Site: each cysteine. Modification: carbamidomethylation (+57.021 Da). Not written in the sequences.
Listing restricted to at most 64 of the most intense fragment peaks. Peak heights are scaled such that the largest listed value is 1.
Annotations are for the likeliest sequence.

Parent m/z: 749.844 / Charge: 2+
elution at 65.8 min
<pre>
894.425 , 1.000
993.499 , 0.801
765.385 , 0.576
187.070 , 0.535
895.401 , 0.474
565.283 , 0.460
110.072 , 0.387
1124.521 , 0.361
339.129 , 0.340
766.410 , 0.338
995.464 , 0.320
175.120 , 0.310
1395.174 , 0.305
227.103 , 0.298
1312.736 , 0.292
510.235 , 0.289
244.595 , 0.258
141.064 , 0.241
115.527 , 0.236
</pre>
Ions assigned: 175.12 y1 +R, 765.39 y6, 894.43 y7 +E, 993.50 y8 +V, 1124.52 y9 +M, 187.07 b2 +GE
Match: GESTMVETVFENR
Estimated probability: 99%
Molecular formula: C62H99N17O24S | Theoretical neutral mass: 1497.6770 Da | Share of listed intensity explained: 46% | Bond coverage: 6 of 12 | Protein's organism: Streptococcus pneumoniae

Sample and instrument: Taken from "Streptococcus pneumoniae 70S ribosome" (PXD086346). Source species: Streptococcus pneumoniae TIGR4. Conditions of this sample: strain: TIGR4; material: purified 70S ribosome; extract: in-gel trypsin digest, three gel slices. Proteins were proteolysed with trypsin. Source instrument: Q Exactive HF.